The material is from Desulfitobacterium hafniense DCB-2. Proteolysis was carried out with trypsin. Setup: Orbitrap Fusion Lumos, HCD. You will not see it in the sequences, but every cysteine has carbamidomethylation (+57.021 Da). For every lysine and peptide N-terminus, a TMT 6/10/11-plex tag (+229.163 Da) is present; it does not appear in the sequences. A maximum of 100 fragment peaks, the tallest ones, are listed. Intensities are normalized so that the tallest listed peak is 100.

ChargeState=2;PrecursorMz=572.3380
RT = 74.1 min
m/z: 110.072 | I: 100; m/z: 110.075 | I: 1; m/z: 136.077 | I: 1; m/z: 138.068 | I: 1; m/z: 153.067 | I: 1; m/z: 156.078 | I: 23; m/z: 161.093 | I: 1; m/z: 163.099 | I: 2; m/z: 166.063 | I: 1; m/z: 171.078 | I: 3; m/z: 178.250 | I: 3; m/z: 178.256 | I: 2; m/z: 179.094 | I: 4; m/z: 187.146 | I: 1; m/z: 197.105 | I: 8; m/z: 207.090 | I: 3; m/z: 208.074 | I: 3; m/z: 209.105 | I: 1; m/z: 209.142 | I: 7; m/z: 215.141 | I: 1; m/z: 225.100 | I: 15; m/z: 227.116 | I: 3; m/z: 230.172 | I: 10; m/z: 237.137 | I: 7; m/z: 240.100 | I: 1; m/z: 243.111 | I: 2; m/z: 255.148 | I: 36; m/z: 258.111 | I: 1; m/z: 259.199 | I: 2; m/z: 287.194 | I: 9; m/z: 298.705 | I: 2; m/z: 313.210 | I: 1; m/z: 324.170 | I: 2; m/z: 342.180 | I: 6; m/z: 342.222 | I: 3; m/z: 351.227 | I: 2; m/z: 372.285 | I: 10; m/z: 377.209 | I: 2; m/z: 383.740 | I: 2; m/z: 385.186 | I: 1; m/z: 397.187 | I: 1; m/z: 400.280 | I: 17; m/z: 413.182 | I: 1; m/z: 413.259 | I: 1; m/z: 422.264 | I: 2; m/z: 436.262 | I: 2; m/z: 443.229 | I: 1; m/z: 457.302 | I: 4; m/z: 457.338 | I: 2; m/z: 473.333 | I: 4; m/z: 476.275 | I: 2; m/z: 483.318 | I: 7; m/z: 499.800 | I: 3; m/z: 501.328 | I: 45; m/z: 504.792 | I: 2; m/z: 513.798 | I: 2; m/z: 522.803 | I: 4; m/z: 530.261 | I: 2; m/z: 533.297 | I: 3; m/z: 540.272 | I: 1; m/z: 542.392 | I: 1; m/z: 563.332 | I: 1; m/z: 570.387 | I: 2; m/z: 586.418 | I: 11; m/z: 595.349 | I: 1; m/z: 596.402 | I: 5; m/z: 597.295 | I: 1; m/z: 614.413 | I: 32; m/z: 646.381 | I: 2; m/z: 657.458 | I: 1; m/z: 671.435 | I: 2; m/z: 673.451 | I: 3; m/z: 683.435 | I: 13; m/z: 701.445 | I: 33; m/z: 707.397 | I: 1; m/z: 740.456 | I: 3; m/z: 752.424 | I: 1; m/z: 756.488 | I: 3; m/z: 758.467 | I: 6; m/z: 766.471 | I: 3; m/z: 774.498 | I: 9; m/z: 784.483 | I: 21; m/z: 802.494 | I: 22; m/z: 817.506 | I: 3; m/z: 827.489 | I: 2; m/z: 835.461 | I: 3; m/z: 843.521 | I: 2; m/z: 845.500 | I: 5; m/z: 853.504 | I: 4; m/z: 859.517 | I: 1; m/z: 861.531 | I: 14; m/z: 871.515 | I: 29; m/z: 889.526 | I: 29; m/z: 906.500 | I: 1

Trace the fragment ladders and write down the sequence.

Since the precursor at m/z 572.3380 has charge 2+, its neutral mass is 1142.661 Da.

y series | from C-terminus | start H2O + H+ (19.018):
y2 255.148: +236.130 = maybe H + V; order not shown
y3 342.180: +87.032 = S
y4 443.229: +101.049 = T
y5 530.261: +87.032 = S
Last y -> MH+ (whole peptide): 613.41 = a gap of unknown composition

b series read N-terminus first; origin at a proton (1.007):
b1 287.194: +286.187 = G with the terminal +229.16
b2 400.280: +113.086 = L/I
b3 501.328: +101.048 = T
b4 614.413: +113.085 = L/I
b5 701.445: +87.032 = S
b6 802.494: +101.049 = T
b7 889.526: +87.032 = S
Between the last b ion and the whole peptide (MH+ - H2O): 236.13 = maybe H + V; order not shown

What the steps support is GLTLSTS(236.130 Da); they leave the rest open. Mass does not tell L from I, so L stands for either.

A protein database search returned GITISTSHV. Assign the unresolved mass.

HV accounts for the 236.130 gap (calc. 236.127).
The whole peptide comes to 1142.650 Da, against 1142.661 measured.

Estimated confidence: secure, 99%
Peak annotations:
mz,ion
255.148,y2 +HV
342.180,y3 +S
443.229,y4 +T
530.261,y5 +S
287.194,b1 +G
400.280,b2 +I
501.328,b3 +T
614.413,b4 +I
701.445,b5 +S
802.494,b6 +T
889.526,b7 +S
513.798,b8 2+ +H
237.137,y2-H2O
324.170,y3-H2O
483.318,b3-H2O
596.402,b4-H2O
683.435,b5-H2O
784.483,b6-H2O
871.515,b7-H2O
504.792,b8-H2O 2+
259.199,a1
372.285,a2
473.333,a3
586.418,a4
673.451,a5
774.498,a6
861.531,a7
563.332,prec-H2O 2+
187.146,internal-IT-CO
197.105,internal-SH-CO
207.090,internal-SH-H2O
215.141,internal-IT
225.100,internal-SH
413.182,internal-STSH
110.072,immonium H
230.172,intact tag